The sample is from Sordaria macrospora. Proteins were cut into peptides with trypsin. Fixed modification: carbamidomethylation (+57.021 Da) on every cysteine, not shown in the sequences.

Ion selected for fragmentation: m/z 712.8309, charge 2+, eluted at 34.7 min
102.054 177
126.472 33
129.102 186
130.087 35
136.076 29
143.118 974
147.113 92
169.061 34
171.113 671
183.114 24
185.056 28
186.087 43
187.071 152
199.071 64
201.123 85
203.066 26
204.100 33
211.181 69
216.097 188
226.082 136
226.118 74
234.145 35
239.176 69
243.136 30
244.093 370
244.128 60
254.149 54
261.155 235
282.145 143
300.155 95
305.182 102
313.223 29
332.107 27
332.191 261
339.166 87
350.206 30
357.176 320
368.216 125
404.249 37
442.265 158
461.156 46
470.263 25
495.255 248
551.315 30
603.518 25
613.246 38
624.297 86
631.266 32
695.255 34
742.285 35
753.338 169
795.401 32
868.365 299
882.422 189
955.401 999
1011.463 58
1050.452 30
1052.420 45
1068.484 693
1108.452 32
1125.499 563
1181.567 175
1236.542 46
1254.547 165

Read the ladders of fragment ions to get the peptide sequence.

The precursor is at m/z 712.8309, its charge is 2+, and its neutral mass is 1423.647 Da.

y ions: C-terminus first, starting mass water plus a proton (19.018):
y1 147.113: +128.095 = K
y2 261.155: +114.042 = N
y3 332.191: +71.036 = A
y4 495.255: +163.064 = Y
y5 624.297: +129.042 = E
y6 753.338: +129.041 = E
y7 868.365: +115.027 = D
y8 955.401: +87.036 = S
y9 1068.484: +113.083 = L/I
y10 1125.499: +57.015 = G
y11 1254.547: +129.048 = E
Delta mass, final y ion to intact peptide (MH+): 170.11 = a gap consistent with A + V, or G + L/I

We read the b series from the N-terminus, starting from a proton (1.007):
b2 171.113: +170.106 = a gap consistent with A + V, or G + L/I
b3 300.155: +129.042 = E
b4 357.176: +57.021 = G
b5 470.263: +113.087 = L/I

Putting the steps together: {170.106}EGLSDEEYANK. This is not a full sequence. L = Leu or Ile.

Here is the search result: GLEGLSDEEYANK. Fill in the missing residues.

170.106: GL, 170.106 by calculation
Its calculated mass is 1423.647 Da, and the precursor gives 1423.647.

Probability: 0.99
Peak annotations:
ion	m/z
y1	147.113
y2	261.155
y3	332.191
y4	495.255
y5	624.297
y6	753.338
y7	868.365
y8	955.401
y9	1068.484
y10	1125.499
y11	1254.547
b2	171.113
b3	300.155
b4	357.176
b5	470.263
y1-18	129.102
y1-17	130.087
y2-17	244.128
y11-18	1236.542
b3-18	282.145
b4-18	339.166
a2	143.118
a5	442.265
int. EG-18	169.061
int. LS-18	183.114
int. SD-18	185.056
int. AN	186.087
int. EG	187.071
int. LS	201.123
int. SD	203.066
int. LE	243.136
int. SDE	332.107
E immonium	102.054
Y immonium	136.076
Apparently also in the isolation window: NELGESDEFVASK, charge 2, m/z 712.83; its peaks: y2 234.145, b2 244.093, y3 305.182, y4 404.249, y5 551.315, y8 882.422, y9 1011.463, y11 1181.567